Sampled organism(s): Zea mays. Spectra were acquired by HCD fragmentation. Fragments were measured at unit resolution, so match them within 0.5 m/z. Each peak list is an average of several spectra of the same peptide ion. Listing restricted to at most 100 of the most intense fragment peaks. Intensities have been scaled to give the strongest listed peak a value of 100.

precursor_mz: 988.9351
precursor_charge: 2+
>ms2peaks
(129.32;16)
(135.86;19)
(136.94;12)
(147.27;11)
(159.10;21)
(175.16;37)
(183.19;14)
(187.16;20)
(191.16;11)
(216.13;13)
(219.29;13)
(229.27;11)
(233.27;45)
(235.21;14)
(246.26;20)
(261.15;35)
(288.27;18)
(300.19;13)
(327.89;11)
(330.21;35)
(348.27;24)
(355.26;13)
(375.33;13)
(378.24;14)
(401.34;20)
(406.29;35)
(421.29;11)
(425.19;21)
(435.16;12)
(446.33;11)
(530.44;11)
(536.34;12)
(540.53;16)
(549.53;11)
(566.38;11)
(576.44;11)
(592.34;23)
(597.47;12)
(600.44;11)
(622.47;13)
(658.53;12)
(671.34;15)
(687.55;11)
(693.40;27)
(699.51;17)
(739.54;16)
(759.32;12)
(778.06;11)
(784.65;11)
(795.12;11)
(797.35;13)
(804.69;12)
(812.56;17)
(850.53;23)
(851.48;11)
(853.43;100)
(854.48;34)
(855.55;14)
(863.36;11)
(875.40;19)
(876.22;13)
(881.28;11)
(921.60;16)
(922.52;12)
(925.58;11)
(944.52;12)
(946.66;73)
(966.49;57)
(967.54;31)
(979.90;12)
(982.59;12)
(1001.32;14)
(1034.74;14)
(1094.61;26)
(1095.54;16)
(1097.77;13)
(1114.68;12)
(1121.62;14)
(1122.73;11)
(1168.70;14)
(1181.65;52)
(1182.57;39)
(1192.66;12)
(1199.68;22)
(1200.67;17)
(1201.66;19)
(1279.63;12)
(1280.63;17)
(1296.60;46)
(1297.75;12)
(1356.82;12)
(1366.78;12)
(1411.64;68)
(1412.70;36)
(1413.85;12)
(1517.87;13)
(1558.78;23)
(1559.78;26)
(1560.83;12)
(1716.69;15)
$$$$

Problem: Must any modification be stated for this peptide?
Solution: Yes, this peptide carries carbamidomethylation on C11 and carbamidomethylation on C14.

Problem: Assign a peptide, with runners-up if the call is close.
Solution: LFSAFDDSQIC(cam)TWC(cam)AR
Probability: 99%

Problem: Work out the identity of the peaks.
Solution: 853.43 is y6 | 1411.64 is y11 | 966.49 is y7 | 1181.65 is y9 | 1296.60 is y10 | 233.27 is a2 | 1182.57 is y9 isotope | 175.16 is y1 | 1412.70 is y11 isotope | 261.15 is b2 | 330.21 is b3-H2O | 406.29 is y3 | 854.48 is y6 isotope | 967.54 is y7 isotope | 693.40 is y5 | 1094.61 is y8 | 1559.78 is y12 isotope | 348.27 is b3 | 592.34 is y4 | 1558.78 is y12 | 159.10 is W immonium | 401.34 is b4-H2O | 246.26 is y2 | 1095.54 is y8 isotope | 1716.69 is y14 | 1297.75 is y10 isotope | 979.90 is precursor-H2O 2+ | 1279.63 is y10-NH3 | 566.38 is b5

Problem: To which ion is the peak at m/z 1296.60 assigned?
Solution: Ion: y10. m/z: 1296.60. Corresponds to the last 10 residues (DSQICTWCAR), charge 1+.

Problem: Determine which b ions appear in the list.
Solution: b2, b3 and b5.

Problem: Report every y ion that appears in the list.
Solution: y1, y2, y3, y4, y5, y6, y7, y8, y9, y10, y11, y12 and y14.